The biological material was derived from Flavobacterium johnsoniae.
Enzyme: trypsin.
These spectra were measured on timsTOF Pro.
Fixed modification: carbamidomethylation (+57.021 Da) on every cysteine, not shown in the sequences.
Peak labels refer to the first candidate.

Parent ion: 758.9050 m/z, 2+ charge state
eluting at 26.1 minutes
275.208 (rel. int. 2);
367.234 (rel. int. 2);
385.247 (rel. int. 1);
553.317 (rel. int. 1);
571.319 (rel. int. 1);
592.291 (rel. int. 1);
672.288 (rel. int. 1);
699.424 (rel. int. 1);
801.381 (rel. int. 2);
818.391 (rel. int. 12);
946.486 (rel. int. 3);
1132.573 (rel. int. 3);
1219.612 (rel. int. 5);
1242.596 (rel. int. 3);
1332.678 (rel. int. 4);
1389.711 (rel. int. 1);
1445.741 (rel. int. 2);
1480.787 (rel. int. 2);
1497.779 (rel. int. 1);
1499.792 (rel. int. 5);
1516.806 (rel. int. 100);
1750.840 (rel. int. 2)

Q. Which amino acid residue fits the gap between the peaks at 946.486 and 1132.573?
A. The gap comes to 186.087. The residue that fits is tryptophan (W), residue mass 186.079.

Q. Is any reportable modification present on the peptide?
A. None.

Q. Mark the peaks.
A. prec at 1516.806 | y7 at 818.391 | y10 at 1219.612 | y11 at 1332.678 | b11 at 1242.596 | y8 at 946.486 | y9 at 1132.573 | y2 at 275.208 | b4-H2O at 367.234 | y12 at 1445.741 | b5 at 571.319 | b4 at 385.247 | b5-H2O at 553.317 | y5 at 592.291 | b6 at 699.424 | int PESDDK at 672.288

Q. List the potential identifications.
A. ALLSWKPESDDKK
Chance of being right: 99%

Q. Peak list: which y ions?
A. y2, y5, y7, y8, y9, y10, y11 and y12.

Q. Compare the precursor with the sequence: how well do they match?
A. Calculated m/z: 758.9039; error: +1.4 ppm.

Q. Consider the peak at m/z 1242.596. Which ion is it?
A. The peak at m/z 1242.596 is assigned to b11, which represents the first 11 residues (ALLSWKPESDD), charge 1+.

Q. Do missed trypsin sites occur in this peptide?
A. n = 1; after K12.